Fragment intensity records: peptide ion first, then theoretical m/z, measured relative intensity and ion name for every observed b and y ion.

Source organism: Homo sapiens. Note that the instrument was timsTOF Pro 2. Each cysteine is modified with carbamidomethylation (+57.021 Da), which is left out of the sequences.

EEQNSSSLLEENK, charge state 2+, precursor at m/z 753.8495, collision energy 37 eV
261.156 73 = y2+
387.151 84 = b3+
390.198 89 = y3+
501.194 31 = b4+
519.241 42 = y4+
588.226 55 = b5+
632.325 67 = y5+
745.409 53 = y6+
832.441 62 = y7+
919.473 55 = y8+
988.458 100 = b9+
1006.505 70 = y9+
1120.548 29 = y10+
1248.607 40 = y11+

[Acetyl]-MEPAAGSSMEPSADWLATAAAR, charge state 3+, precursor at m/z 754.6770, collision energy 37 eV
303.101 39 = b2+
317.193 71 = y3+
388.230 59 = y4+
400.154 57 = b3+
471.191 32 = b4+
489.278 36 = y5+
542.228 24 = b5+
560.315 100 = y6+
599.249 33 = b6+
615.317 51 = y12++
673.399 10 = y7+
686.281 32 = b7+
859.478 50 = y8+
974.505 52 = y9+
980.465 37 = y20++
1044.986 26 = y21++
1045.542 14 = y10+
1132.575 26 = y11+
1229.627 33 = y12+
1288.518 26 = b13+
1358.670 23 = y13+

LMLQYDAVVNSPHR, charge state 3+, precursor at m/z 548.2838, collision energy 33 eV
358.216 60 = b3+
409.231 68 = y3+
496.263 48 = y4+
610.306 96 = y5+
709.374 99 = y6+
764.365 48 = b6+
808.442 100 = y7+
879.480 52 = y8+
934.470 62 = b8+
994.506 36 = y9+
1157.570 41 = y10+

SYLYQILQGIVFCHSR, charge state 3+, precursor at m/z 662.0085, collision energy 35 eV
251.103 86 = b2+
262.151 9 = y2+
364.187 72 = b3+
552.274 88 = y9++
559.241 71 = y4+
665.358 100 = y11++
706.309 72 = y5+
729.388 48 = y12++
768.393 49 = b6+
805.377 83 = y6+
810.919 60 = y13++
918.461 52 = y7+
975.483 53 = y8+
1066.557 20 = b9+
1103.542 47 = y9+
1216.625 33 = y10+
1329.710 41 = y11+

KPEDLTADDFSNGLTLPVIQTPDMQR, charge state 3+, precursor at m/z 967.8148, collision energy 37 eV
592.808 100 = y10++
646.298 33 = y5+
649.350 88 = y11++
695.810 57 = b13++
747.345 51 = y6+
752.352 68 = b14++
875.404 50 = y7+
907.944 25 = b17++
957.478 56 = b18++
988.488 9 = y8+
1128.573 57 = b21++
1132.516 21 = b10+
1184.609 68 = y10+
1297.693 18 = y11+
1338.645 55 = y24++
1387.171 8 = y25++
1398.741 43 = y12+

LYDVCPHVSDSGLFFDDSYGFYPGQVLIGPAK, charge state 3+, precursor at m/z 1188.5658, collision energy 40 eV
372.224 75 = y4+
485.308 38 = y5+
490.300 42 = y10++
491.250 28 = b4+
571.832 43 = y11++
598.392 28 = y6+
755.409 46 = y14++
869.401 46 = b15++
882.541 45 = y9+
979.594 25 = y10+
984.428 25 = b17++
1061.020 39 = y19++
1109.475 52 = b19++
1142.657 51 = y11+
1189.589 100 = y22++
1211.520 39 = b21++
1289.725 19 = y12+
1293.052 31 = b22++
1346.747 19 = y13+

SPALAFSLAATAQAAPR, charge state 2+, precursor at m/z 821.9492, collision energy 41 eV
256.129 80 = b3+
272.172 51 = y2+
343.209 54 = y3+
369.213 58 = b4+
414.246 59 = y4+
440.250 79 = b5+
542.305 43 = y5+
587.319 100 = b6+
613.342 36 = y6+
674.351 41 = b7+
714.389 57 = y7+
785.426 96 = y8+
787.435 62 = b8+
856.464 65 = y9+
858.472 20 = b9+
929.509 56 = b10+
969.548 58 = y10+
1030.557 9 = b11+
1056.580 24 = y11+
1203.648 64 = y12+
1274.685 21 = y13+
1300.690 38 = b14+
1371.727 50 = b15+
1387.769 8 = y14+

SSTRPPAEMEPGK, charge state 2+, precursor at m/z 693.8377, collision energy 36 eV
301.187 100 = y3+
432.220 47 = b4+
561.270 78 = y5+
826.405 42 = b8+
858.403 27 = y8+
955.455 36 = y9+
957.446 24 = b9+
1086.488 44 = b10+